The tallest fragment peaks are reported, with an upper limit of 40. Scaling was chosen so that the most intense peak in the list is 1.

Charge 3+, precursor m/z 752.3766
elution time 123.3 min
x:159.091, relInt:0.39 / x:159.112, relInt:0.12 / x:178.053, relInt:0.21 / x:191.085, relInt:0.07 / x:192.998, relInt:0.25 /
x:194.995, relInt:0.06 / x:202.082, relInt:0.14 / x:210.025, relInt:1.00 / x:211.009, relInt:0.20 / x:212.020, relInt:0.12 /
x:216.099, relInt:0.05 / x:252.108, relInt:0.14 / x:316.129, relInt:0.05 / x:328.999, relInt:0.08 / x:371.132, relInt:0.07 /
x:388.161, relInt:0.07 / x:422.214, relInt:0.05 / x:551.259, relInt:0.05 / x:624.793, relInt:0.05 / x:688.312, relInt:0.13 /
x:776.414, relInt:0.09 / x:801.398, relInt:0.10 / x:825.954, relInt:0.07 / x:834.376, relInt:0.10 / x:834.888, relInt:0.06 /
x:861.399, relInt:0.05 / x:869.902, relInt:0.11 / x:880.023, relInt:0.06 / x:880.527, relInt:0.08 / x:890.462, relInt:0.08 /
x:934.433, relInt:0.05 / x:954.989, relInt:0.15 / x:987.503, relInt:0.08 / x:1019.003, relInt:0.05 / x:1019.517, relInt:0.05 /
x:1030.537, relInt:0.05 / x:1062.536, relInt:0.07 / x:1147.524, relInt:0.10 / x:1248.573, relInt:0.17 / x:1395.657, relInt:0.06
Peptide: MSQEEVNVFRLEM(ox)EGITVK (0.90)
Modifications: oxidation on M13; Elemental formula: C96H159N25O33S2; Intensity explained: 15%; Bonds covered: 7 of 18; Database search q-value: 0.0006
Fragment assignments: 191.085: a2 | 776.414: y13++ | 825.954: y14++ | 869.902: b14++ | 890.462: y15++ | 954.989: y16++ | 1019.003: y17++ | 1030.537: y18-CH4SO++ | 1062.536: y18++

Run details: The study's record names Homo sapiens and Mus musculus. The protease here was trypsin. Measurements were performed with Q Exactive as the instrument.